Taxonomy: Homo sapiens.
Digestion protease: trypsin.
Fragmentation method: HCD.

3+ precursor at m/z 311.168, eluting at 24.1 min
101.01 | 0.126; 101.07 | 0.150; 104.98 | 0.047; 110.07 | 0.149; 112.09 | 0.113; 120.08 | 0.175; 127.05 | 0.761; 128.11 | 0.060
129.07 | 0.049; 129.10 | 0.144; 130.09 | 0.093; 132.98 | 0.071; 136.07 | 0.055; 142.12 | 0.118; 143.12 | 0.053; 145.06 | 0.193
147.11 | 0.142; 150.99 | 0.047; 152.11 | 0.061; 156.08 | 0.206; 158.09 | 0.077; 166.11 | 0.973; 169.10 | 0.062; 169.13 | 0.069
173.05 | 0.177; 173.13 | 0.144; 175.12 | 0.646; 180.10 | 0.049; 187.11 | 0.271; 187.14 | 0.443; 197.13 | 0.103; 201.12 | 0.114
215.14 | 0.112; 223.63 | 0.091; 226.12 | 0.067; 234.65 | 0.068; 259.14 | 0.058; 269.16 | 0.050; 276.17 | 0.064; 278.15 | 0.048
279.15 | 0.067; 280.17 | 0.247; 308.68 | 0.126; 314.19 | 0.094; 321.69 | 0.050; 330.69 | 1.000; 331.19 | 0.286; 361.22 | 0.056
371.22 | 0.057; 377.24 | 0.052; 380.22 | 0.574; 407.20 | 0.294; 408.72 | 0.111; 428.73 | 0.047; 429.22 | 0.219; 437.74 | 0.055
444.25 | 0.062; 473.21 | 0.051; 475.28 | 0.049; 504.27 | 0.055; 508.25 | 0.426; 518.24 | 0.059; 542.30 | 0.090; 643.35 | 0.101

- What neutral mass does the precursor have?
  Neutral mass: 930.482 Da; formula: (m/z − 1.00728) × 3.

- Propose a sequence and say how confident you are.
  1. GDVTIDRR (0.99)

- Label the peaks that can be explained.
  112.09 [Imm-R-NH3], 145.06 [a2], 158.09 [y1-NH3], 166.11 [y2^2], 173.05 [b2], 173.13 [internal-VT-CO], 175.12 [y1], 187.14 [internal-TI-CO], 197.13 [internal-TI-H2O], 201.12 [internal-VT], 215.14 [internal-TI], 223.63 [y3^2], 280.17 [y4^2], 314.19 [y2-NH3], 321.69 [y5-H2O^2], 330.69 [y5^2], 371.22 [y6-H2O^2], 380.22 [y6^2], 428.73 [y7-H2O^2], 429.22 [y3-NH3], 437.74 [y7^2], 542.30 [y4-NH3], 643.35 [y5-NH3]

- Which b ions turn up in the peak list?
  b2.

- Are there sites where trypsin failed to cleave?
  The peptide has 1, after R7.